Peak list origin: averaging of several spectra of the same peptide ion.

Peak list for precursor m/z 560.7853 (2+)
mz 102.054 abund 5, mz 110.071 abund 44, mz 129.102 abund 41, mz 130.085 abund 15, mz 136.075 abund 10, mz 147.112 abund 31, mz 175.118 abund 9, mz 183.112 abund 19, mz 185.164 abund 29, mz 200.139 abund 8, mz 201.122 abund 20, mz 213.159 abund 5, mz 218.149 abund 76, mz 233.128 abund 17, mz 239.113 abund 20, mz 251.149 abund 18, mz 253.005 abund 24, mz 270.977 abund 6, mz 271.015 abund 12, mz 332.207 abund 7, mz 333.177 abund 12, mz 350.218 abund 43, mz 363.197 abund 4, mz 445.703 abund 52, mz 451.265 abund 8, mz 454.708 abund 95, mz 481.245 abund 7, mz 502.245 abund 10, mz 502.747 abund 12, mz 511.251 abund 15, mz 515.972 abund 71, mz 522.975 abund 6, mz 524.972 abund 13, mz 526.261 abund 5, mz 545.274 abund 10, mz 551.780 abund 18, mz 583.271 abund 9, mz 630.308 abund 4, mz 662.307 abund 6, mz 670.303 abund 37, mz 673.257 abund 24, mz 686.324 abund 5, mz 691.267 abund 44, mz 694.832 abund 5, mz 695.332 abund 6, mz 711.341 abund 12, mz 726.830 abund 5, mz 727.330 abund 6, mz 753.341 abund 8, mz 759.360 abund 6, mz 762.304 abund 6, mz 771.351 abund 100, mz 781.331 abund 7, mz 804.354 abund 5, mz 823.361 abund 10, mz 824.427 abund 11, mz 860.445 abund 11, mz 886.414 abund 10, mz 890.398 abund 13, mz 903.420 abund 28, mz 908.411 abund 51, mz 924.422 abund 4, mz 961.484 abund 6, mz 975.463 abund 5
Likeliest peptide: VLHTSSYDAK, probability 0.99
Modified residues: none
Chemical formula: C49H77N13O17
Intensity explained: 67%
Fragment ions: y1 = 147.112, y2 = 218.149, y3 = 333.177, y5 = 583.271, y6 = 670.303, y7 = 771.351, y8 = 908.411, y8++ = 454.708, y9++ = 511.251, b2 = 213.159, b3 = 350.218, b4 = 451.265, b8 = 903.420, y1-H2O = 129.102, y1-NH3 = 130.085, y2-H2O = 200.139, y2-NH3 = 201.122, y7-H2O = 753.341, y8-H2O = 890.398, y8-H2O++ = 445.703, y9-H2O++ = 502.245, b3-H2O = 332.207, a2 = 185.164, precursor-H2O++ = 551.780, int HT = 239.113, int LH = 251.149, immonium H = 110.071, immonium Y = 136.075, y9-H2O++ isotope = 502.747

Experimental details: This one is from Homo sapiens. Note that fragmentation was by HCD.